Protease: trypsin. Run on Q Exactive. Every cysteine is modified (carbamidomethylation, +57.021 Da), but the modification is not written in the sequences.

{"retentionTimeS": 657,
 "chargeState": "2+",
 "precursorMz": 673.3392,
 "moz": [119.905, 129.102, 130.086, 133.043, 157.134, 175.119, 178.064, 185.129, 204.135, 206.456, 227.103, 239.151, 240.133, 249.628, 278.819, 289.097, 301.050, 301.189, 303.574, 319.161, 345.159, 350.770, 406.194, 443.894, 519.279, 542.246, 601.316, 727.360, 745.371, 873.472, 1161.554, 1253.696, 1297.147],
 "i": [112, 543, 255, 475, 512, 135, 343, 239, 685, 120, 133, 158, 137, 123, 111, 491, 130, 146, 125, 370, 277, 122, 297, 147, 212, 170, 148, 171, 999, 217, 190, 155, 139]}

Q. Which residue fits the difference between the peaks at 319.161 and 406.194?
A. Gap: 87.033 | Match: serine (S) | Residue mass: 87.032

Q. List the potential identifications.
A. ALCQKPEISN[+0.9840]GK (prob. 99%)

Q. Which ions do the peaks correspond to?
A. {"204.135": "y2", "319.161": "y3", "406.194": "y4", "519.279": "y5", "745.371": "y7", "873.472": "y8", "1161.554": "y10", "185.129": "b2", "345.159": "b3", "601.316": "b5", "129.102": "y1-H2O", "130.086": "y1-NH3", "727.360": "y7-H2O", "157.134": "a2", "227.103": "internal PE", "289.097": "internal CQ", "542.246": "internal PEISN[+0.9840]", "133.043": "imm C(cam)"}

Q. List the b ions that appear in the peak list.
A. b2, b3 and b5.

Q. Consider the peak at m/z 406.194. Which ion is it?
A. m/z 406.194 is y4: the last 4 residues (SNGK), charge 1+.

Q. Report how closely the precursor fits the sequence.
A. Against the calculated m/z of 673.3427, the error is -5.1 ppm.

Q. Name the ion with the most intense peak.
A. m/z 745.371, ion y7, the last 7 residues (PEISNGK), charge 1+.